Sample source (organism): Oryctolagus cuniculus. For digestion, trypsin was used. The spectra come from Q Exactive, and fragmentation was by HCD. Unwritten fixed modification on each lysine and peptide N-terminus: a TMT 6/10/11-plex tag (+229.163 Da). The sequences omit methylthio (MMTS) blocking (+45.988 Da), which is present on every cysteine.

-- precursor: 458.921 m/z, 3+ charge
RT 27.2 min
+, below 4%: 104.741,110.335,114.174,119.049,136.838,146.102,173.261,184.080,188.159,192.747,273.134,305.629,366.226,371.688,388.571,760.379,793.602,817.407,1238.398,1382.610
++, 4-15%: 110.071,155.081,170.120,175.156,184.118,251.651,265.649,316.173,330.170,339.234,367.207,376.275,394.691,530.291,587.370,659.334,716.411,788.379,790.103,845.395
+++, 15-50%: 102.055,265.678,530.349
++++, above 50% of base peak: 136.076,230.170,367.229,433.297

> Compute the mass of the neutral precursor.
Evaluating 3 × (m/z − 1.00728) gives 1373.741 Da.

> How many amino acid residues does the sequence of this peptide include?
8 residues in total.

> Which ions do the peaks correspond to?
| m/z | ion |
|---|---|
| 376.275 | y_1 +K |
| 433.297 | y_2 +G |
| 530.349 | y_3 +P |
| 265.678 | y_3^2 |
| 587.370 | y_4 +G |
| 716.411 | y_5 +E |
| 367.229 | b_1 +H |
| 184.118 | b_1^2 |
| 530.291 | b_2 +Y |
| 265.649 | b_2^2 |
| 659.334 | b_3 +E |
| 330.170 | b_3^2 |
| 788.379 | b_4 +E |
| 394.691 | b_4^2 |
| 845.395 | b_5 +G |
| 339.234 | a_1 |
| 760.379 | a_4 |
| 817.407 | a_5 |
| 155.081 | internal-GP |
| 102.055 | Imm-E |
| 110.071 | Imm-H |
| 136.076 | Imm-Y |
| 230.170 | cleaved tag |

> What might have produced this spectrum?
HYEEGPGK 99%

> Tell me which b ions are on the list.
b1, b2, b3, b4 and b5.

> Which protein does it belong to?
Cytochrome c oxidase subunit 7C, mitochondrial (A0A5F9DT60), residues 18 to 25; number of other genes with the same peptide: 1.

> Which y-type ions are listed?
y1, y2, y3, y4 and y5.